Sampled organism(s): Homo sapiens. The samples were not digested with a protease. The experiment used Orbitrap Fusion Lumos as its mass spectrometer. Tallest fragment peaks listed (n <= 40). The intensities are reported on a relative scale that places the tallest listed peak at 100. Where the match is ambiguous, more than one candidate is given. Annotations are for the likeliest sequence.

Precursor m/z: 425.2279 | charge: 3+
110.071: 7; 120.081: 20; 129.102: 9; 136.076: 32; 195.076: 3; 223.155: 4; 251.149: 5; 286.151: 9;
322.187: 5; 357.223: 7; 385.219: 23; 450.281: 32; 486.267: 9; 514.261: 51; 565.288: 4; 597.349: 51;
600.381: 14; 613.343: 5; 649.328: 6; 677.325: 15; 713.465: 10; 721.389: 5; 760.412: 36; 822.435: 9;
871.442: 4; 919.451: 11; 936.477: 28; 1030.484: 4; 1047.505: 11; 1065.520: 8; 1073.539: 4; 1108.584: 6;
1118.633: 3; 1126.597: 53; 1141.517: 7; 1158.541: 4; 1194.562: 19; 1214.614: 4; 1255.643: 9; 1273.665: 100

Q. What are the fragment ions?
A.
y2 +RF 322.187
y3 +K 450.281
y4 +F 597.349
y5 +Y 760.412
b2 +RE 286.151
b3 +V 385.219
b4 +E 514.261
b5 +Y 677.325
b8 +FKR 1108.584
y6-H2O 871.442
a3 357.223
a4 486.267
a5 649.328
precursor 1273.665
imm(F) 120.081
imm(Y) 136.076

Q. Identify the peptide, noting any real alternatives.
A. {"REVEYFKRF": "99%"}

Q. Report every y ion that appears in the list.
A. y2, y3, y4 and y5.